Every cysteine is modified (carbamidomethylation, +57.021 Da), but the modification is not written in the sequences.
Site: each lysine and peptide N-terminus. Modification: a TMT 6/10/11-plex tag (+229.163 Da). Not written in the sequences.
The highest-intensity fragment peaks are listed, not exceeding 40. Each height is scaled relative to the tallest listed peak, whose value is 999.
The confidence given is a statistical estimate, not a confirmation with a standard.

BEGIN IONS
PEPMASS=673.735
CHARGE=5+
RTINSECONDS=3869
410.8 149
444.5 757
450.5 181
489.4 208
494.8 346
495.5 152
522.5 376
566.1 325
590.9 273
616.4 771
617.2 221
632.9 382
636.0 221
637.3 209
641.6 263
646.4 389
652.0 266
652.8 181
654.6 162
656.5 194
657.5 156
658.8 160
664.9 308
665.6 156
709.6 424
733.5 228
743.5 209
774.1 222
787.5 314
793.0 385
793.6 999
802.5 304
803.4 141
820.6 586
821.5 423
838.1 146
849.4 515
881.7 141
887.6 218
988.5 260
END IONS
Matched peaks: 733.5 y4, 887.6 y6 +PG, 444.5 y6^2, 522.5 y7^2 +R, 566.1 y8^2 +S, 616.4 y9^2 +T, 709.6 y11^2 +AD, 774.1 y12^2 +E, 849.4 y24^3, 820.6 b6, 988.5 b8 +PA, 838.1 b16^2, 489.4 a3, 881.7 y15^2 or b17^2
Peptide candidates:
* LSSSESPAPDTGSSAASGEADTSRPGTQQK | 90%
Molecular formula: C131[13C]8H228N38[15N]2O56; Monoisotopic mass: 3363.6432 Da; Intensity explained: 42%; Observed mass: 3363.639 Da

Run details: Organism of origin: Mus musculus. Digestion: trypsin. Precursors were fragmented using CID; instrument: Orbitrap Fusion Lumos. Fragment masses are of low resolution, good to about 0.5 m/z.